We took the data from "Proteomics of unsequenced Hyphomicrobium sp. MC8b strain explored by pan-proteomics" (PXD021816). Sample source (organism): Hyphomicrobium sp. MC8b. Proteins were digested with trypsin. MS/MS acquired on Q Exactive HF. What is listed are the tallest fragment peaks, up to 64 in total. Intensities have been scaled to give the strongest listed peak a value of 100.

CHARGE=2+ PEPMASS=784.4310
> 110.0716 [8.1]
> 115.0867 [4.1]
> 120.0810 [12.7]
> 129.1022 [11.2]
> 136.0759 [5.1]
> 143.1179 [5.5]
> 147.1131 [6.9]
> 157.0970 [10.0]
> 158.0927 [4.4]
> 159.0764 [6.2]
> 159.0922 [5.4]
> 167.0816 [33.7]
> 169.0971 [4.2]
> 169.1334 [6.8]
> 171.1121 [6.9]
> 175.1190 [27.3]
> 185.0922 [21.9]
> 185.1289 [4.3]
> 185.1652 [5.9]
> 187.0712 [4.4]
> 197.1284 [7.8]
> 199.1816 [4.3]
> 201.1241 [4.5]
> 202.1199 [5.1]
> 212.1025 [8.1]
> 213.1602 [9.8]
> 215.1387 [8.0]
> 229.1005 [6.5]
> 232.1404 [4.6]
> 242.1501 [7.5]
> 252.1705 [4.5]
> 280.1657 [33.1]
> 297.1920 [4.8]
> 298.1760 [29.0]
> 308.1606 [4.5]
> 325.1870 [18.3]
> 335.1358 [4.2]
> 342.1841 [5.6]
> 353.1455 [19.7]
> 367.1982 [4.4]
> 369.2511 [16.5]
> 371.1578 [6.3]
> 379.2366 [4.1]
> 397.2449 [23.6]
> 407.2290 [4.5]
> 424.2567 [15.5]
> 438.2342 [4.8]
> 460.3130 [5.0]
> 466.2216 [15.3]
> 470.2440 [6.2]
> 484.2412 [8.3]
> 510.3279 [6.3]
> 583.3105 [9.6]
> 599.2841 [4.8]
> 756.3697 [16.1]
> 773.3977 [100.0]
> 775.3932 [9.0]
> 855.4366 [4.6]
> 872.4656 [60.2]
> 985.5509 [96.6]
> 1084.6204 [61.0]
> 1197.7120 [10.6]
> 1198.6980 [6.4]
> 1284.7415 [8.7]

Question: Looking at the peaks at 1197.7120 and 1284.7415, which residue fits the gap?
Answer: The distance between the peaks is 87.0295, which fits the residue mass of serine (S), 87.0320.

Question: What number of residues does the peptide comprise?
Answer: The peptide is 14 residues long.

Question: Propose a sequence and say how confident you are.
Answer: DAPSLVIVPMLQER
Estimated probability: 0.99

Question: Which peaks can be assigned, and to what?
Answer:
773.40  y6
985.55  y8
1084.62  y9
872.47  y7
167.08  internal PS-H2O
280.17  internal PSL-H2O
298.18  internal PSL
175.12  y1
397.24  internal PSLV
185.09  internal PS
353.15  b4-H2O
756.37  y6-NH3
1197.71  y10
157.10  internal PS-CO
213.16  internal LV
583.31  b6
1284.74  y11
484.24  b5
197.13  internal VP
242.15  internal LQ
169.13  internal VP-CO
229.10  internal PM
510.33  internal PSLVI
371.16  b4
159.08  a2
470.24  internal PMLQ
185.17  internal LV-CO
342.18  internal PML
599.28  internal PMLQE
855.44  y7-NH3
201.12  internal SL
158.09  y1-NH3
187.07  b2
169.10  internal AP

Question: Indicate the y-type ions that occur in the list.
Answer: y1, y6, y7, y8, y9, y10 and y11.